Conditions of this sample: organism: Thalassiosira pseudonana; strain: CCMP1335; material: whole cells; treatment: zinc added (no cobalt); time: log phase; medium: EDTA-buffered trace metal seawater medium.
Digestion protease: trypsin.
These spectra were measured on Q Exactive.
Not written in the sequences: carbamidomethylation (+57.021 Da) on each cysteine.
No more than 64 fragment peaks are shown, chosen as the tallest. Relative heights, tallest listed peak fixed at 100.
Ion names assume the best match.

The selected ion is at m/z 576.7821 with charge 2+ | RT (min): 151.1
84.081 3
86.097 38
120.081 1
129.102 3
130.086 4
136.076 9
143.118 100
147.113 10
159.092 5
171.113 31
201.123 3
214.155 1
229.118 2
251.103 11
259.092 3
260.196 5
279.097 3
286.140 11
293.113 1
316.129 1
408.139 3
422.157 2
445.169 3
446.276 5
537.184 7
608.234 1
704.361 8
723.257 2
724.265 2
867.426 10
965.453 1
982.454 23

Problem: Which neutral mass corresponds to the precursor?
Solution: Subtract 1.00728 from the m/z and multiply the result by 2: 1151.550 Da.

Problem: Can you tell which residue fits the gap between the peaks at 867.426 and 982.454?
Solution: Here the gap is 115.028, a match for aspartate (D) with its residue mass of 115.027.

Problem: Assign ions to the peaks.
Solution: 147.113 (y1) | 260.196 (y2) | 446.276 (y3) | 704.361 (y5) | 867.426 (y6) | 982.454 (y7) | 171.113 (b2) | 286.140 (b3) | 129.102 (y1-H2O) | 130.086 (y1-NH3) | 143.118 (a2) | 201.123 (int(LD-CO)) | 229.118 (int(LD)) | 251.103 (int(DY-CO)) | 259.092 (int(EE)) | 279.097 (int(DY)) | 293.113 (int(YE)) | 316.129 (int(EW)) | 408.139 (int(DYE)) | 422.157 (int(YEE)) | 445.169 (int(EEW)) | 537.184 (int(DYEE)) | 608.234 (int(YEEW)) | 84.081 (K-NH3 immonium) | 86.097 (L/I immonium) | 136.076 (Y immonium) | 159.092 (W immonium)

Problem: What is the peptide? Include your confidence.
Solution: GLDYEEWIK (prob. 99%)

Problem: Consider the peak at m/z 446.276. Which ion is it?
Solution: Peak at m/z 446.276, assigned y3: the last 3 residues (WIK), charge 1+.

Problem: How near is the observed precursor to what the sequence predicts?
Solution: The calculated m/z comes out at 576.7822, for an error of -0.2 ppm.